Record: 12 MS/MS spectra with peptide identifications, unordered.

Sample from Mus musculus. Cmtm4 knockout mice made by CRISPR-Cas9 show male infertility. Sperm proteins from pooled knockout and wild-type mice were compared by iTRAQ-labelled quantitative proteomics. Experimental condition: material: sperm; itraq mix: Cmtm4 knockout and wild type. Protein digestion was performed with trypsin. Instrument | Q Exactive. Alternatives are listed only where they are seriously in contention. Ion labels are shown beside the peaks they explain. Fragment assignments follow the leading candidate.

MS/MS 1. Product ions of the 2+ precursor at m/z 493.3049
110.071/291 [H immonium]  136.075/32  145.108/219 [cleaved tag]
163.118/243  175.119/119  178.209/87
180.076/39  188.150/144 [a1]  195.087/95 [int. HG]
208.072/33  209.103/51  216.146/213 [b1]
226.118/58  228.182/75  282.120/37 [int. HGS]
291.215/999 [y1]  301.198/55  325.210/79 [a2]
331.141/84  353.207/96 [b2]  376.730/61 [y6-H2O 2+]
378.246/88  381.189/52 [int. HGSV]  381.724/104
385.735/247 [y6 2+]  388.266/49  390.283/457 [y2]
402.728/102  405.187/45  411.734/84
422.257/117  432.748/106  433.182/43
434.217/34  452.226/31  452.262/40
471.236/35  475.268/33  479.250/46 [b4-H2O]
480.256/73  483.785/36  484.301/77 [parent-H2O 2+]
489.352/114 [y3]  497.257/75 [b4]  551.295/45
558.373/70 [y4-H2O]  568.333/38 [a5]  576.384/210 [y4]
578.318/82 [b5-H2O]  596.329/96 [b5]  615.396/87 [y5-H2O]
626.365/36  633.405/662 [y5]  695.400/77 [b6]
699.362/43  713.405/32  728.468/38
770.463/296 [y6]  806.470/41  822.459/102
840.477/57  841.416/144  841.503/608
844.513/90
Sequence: [+144.1021]-AHGSVVK[+144.1021]
Posterior probability: 0.99
Mods: an iTRAQ 4-plex tag on the N-terminus and an iTRAQ 4-plex tag on K7
Molecular formula: C38[13C]6H76N12[15N]2O11
Calculated mass: 984.5960 Da
Error: -0.8 ppm
Bonds covered: 6 of 6
Stretches of unproven order: none

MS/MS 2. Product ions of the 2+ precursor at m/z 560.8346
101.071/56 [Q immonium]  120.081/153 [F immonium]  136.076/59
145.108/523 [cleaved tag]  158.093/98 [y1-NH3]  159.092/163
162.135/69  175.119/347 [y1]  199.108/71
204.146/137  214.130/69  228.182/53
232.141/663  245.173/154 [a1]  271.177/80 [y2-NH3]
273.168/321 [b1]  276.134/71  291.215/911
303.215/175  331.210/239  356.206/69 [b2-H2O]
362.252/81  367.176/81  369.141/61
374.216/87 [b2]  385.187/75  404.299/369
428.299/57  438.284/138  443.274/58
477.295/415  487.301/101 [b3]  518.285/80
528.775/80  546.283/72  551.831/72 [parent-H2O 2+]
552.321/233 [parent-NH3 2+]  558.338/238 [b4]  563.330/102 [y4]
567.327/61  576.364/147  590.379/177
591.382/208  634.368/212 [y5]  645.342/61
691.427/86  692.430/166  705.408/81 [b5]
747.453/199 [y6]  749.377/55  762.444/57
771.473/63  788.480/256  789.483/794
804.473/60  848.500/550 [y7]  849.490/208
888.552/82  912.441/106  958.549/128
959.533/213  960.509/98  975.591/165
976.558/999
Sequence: [+144.1021]-QTLAFQLR
Posterior probability: 0.99
Mods: an iTRAQ 4-plex tag on the N-terminus
Molecular formula: C48[13C]3H85N14[15N]O13
Calculated mass: 1119.6522 Da
Error: +2.2 ppm
Bonds covered: 6 of 7
Stretches of unproven order: Q6-L7

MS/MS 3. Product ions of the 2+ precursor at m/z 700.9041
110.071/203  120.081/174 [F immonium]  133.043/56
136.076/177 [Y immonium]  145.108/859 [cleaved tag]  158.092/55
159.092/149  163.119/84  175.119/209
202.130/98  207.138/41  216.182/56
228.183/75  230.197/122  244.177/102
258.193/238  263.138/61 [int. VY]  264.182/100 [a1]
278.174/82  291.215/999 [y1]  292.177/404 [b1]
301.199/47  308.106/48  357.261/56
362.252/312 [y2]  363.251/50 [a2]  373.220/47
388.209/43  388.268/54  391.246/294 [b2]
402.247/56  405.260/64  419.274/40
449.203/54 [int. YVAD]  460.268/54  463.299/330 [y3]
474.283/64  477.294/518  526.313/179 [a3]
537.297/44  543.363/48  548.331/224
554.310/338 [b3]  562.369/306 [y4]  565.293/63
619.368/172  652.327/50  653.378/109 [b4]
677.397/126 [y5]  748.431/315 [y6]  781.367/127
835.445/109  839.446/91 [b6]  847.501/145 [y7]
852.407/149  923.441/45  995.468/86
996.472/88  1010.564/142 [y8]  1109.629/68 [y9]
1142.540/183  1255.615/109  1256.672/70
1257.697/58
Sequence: [+144.1021]-FVYVADVTAK[+144.1021]
Posterior probability: 0.99
Mods: an iTRAQ 4-plex tag on the N-terminus and an iTRAQ 4-plex tag on K10
Molecular formula: C61[13C]6H105N13[15N]2O17
Calculated mass: 1399.7955 Da
Error: -1.3 ppm
Bonds covered: 9 of 9
Stretches of unproven order: none

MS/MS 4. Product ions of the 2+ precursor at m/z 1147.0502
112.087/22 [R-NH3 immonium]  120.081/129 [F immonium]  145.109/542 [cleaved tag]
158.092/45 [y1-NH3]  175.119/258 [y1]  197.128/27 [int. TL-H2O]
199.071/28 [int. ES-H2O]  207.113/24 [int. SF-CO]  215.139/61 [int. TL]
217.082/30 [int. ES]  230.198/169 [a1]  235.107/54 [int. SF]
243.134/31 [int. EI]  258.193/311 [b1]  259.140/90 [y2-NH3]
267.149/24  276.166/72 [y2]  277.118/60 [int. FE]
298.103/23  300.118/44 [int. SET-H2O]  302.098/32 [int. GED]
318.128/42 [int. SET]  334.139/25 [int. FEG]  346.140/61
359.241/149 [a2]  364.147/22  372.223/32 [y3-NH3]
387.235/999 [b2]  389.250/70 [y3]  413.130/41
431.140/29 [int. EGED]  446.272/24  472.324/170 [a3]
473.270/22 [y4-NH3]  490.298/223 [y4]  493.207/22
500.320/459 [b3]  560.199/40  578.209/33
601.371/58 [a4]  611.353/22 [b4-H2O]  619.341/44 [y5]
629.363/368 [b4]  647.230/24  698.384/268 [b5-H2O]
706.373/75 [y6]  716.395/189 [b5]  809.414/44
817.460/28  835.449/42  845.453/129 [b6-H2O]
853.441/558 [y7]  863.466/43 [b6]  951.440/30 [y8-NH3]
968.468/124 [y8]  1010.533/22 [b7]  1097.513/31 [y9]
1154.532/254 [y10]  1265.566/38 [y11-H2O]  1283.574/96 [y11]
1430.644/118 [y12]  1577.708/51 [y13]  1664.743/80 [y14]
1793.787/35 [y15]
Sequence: [+144.1021]-IEIESFFEGEDFSETLTR
Posterior probability: 0.99
Mods: an iTRAQ 4-plex tag on the N-terminus
Molecular formula: C100[13C]3H153N22[15N]O36
Calculated mass: 2292.0920 Da
Error: -2.7 ppm
Bonds covered: 17 of 17
Stretches of unproven order: none

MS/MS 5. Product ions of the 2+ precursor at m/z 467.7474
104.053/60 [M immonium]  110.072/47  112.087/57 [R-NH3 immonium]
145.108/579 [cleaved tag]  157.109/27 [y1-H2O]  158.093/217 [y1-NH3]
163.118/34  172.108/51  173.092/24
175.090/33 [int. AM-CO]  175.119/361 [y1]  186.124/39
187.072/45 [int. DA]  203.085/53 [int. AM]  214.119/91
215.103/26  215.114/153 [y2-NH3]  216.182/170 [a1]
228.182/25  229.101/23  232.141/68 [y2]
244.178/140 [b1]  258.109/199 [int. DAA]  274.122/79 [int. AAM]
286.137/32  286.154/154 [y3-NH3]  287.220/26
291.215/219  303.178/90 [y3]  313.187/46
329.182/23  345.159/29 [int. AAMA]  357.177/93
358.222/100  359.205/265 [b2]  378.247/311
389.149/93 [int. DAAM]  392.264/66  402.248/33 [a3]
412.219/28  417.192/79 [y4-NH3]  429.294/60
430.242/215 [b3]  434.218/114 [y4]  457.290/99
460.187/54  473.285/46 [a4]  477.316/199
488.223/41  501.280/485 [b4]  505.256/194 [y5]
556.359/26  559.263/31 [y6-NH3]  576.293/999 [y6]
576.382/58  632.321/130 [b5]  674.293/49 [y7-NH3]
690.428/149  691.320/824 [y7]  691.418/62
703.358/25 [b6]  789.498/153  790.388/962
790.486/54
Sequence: [+144.1021]-VDAAMAGR
Posterior probability: 0.99
Mods: an iTRAQ 4-plex tag on the N-terminus
Molecular formula: C35[13C]3H67N12[15N]O12S
Calculated mass: 933.4824 Da
Error: -2.3 ppm
Bonds covered: 7 of 7
Stretches of unproven order: none

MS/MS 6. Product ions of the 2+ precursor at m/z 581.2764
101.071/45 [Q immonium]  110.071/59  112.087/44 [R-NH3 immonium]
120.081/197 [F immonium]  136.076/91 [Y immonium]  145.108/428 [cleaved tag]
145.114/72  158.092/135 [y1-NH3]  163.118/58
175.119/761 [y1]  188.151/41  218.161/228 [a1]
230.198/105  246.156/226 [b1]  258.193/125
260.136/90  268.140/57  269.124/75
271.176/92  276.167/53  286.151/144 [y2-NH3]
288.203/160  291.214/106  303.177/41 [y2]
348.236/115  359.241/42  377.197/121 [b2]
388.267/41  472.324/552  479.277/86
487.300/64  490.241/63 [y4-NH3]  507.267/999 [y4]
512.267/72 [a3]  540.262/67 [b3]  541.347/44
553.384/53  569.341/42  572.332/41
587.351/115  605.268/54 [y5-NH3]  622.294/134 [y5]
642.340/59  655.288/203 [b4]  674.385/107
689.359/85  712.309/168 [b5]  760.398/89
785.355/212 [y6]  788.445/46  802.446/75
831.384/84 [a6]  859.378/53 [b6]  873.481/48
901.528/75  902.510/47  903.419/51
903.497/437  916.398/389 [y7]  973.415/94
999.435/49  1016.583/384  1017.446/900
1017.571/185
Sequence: [+144.1021]-TMYDGFQR
Posterior probability: 0.99
Mods: an iTRAQ 4-plex tag on the N-terminus
Molecular formula: C48[13C]3H76N13[15N]O15S
Calculated mass: 1160.5406 Da
Error: -2.0 ppm
Bonds covered: 7 of 7
Stretches of unproven order: none

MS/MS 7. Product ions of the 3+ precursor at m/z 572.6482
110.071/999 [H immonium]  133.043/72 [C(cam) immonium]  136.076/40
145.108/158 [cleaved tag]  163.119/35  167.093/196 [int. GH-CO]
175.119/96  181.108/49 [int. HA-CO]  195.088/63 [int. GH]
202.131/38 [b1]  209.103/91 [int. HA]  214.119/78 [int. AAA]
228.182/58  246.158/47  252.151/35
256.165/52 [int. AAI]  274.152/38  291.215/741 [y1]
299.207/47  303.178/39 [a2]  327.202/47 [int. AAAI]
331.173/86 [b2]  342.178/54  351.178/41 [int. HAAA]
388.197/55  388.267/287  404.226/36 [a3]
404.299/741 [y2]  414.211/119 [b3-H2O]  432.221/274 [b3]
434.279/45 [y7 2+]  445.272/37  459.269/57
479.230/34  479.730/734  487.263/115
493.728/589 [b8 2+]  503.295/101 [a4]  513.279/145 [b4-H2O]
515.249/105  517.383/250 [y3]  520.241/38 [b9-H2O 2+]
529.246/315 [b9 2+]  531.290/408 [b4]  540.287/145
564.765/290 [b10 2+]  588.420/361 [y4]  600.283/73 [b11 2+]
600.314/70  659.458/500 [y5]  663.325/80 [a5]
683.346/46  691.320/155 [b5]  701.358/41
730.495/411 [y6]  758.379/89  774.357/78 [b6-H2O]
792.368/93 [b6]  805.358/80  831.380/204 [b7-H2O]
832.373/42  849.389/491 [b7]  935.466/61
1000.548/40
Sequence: [+144.1021]-GETVC[+57.0215]TGHAAAILK[+144.1021]
Posterior probability: 0.99
Mods: an iTRAQ 4-plex tag on the N-terminus, carbamidomethylation on C5 and an iTRAQ 4-plex tag on K14
Molecular formula: C68[13C]6H126N20[15N]2O22S
Calculated mass: 1714.9280 Da
Error: -3.0 ppm
Bonds covered: 13 of 13
Stretches of unproven order: none

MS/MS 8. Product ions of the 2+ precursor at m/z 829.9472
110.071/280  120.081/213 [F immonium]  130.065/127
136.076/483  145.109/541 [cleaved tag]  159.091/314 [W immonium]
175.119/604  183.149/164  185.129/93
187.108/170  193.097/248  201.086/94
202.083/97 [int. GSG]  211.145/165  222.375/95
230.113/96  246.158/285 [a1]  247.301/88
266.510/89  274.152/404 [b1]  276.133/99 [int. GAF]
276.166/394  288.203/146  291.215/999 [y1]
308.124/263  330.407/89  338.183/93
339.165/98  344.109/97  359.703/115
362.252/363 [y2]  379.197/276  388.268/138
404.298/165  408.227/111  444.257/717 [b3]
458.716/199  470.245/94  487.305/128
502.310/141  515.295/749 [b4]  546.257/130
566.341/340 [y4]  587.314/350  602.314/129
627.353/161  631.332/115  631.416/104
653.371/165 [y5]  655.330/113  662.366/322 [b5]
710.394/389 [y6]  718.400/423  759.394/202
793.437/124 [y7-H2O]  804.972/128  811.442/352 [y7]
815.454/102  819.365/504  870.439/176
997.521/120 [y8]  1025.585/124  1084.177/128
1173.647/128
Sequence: [+144.1021]-ELGAFWTGSGFAK[+144.1021]
Posterior probability: 0.90
Mods: an iTRAQ 4-plex tag on the N-terminus and an iTRAQ 4-plex tag on K13
Molecular formula: C73[13C]6H115N17[15N]2O20
Calculated mass: 1657.8708 Da
Error: +5.5 ppm
Bonds covered: 10 of 12
Stretches of unproven order: L2-G3, G10-F11

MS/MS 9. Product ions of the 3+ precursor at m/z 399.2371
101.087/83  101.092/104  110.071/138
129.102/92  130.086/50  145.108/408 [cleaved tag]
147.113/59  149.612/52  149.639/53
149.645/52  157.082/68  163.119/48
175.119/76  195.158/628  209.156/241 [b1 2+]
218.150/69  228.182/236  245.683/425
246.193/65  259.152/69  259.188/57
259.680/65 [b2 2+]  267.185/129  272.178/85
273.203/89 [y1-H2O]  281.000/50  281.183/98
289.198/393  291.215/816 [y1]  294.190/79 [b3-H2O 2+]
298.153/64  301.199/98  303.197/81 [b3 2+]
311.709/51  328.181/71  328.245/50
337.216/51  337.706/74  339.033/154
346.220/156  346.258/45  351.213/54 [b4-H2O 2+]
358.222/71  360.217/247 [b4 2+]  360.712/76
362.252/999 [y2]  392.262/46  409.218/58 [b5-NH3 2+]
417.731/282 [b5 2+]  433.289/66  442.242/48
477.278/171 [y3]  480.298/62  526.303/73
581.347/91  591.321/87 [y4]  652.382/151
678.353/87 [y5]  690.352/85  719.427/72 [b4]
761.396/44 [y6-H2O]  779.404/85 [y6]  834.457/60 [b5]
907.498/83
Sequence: [+144.1021]-K[+144.1021]TSNDAK[+144.1021]
Posterior probability: 0.99
Mods: an iTRAQ 4-plex tag on the N-terminus, an iTRAQ 4-plex tag on K1 and an iTRAQ 4-plex tag on K7
Molecular formula: C42[13C]9H90N13[15N]3O16
Calculated mass: 1194.6934 Da
Error: -3.3 ppm
Bonds covered: 6 of 6
Stretches of unproven order: none

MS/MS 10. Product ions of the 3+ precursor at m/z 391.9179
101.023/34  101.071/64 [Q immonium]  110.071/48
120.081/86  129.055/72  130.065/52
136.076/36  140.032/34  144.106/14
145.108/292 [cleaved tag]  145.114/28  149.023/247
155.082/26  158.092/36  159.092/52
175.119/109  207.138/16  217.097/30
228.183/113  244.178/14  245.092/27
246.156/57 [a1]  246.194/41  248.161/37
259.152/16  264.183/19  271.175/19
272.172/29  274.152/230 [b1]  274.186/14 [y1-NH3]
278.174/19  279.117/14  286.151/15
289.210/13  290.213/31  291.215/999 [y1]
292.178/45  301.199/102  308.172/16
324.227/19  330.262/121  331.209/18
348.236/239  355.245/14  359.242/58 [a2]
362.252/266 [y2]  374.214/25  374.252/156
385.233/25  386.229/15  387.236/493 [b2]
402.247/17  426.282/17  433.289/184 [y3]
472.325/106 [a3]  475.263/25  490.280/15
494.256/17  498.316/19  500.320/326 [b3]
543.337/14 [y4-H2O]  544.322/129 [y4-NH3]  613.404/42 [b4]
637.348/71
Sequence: [+144.1021]-ELILQAAK[+144.1021]
Posterior probability: 0.99
Mods: an iTRAQ 4-plex tag on the N-terminus and an iTRAQ 4-plex tag on K8
Molecular formula: C48[13C]6H96N12[15N]2O14
Calculated mass: 1172.7372 Da
Error: -4.6 ppm
Bonds covered: 7 of 7
Stretches of unproven order: none

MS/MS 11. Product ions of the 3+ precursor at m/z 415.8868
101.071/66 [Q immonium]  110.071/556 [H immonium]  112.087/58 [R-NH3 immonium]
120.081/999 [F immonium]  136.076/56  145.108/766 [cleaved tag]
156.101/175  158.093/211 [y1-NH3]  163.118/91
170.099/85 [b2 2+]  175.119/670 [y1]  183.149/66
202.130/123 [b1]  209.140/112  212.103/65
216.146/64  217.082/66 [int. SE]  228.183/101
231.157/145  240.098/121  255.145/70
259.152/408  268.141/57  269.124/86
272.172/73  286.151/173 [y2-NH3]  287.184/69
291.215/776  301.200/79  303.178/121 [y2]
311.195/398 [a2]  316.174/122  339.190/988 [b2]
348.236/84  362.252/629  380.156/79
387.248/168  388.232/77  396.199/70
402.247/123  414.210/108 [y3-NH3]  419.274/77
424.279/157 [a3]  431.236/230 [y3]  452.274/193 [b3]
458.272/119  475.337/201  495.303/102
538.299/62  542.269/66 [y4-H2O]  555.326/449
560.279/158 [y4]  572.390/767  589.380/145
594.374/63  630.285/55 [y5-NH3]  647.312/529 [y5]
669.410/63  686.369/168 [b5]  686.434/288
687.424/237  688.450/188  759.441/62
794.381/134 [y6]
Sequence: [+144.1021]-GHLFSEQQR
Posterior probability: 0.99
Mods: an iTRAQ 4-plex tag on the N-terminus
Molecular formula: C51[13C]3H84N17[15N]O16
Calculated mass: 1244.6384 Da
Error: +0.2 ppm
Bonds covered: 8 of 8
Stretches of unproven order: none

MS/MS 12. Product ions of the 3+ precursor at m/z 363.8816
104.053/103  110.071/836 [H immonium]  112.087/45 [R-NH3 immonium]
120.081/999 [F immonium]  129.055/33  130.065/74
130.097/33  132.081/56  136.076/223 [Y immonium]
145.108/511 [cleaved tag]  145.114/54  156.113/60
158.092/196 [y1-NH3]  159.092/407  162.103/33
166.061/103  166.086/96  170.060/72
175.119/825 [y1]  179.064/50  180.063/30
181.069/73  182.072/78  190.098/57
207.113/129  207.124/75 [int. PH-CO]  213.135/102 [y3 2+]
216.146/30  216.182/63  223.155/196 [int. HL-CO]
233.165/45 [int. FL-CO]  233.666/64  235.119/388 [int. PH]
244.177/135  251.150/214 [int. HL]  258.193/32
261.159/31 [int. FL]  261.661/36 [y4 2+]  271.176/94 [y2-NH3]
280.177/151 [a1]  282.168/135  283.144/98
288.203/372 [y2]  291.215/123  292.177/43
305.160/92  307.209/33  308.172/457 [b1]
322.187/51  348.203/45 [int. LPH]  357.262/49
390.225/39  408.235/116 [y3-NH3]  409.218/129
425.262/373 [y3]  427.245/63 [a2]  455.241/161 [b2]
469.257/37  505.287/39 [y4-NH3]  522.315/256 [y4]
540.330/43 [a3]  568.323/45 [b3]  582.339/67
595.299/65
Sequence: [+144.1021]-YFLPHLR
Posterior probability: 0.99
Mods: an iTRAQ 4-plex tag on the N-terminus
Molecular formula: C51[13C]3H80N13[15N]O10
Calculated mass: 1088.6253 Da
Error: -2.1 ppm
Bonds covered: 6 of 6
Stretches of unproven order: none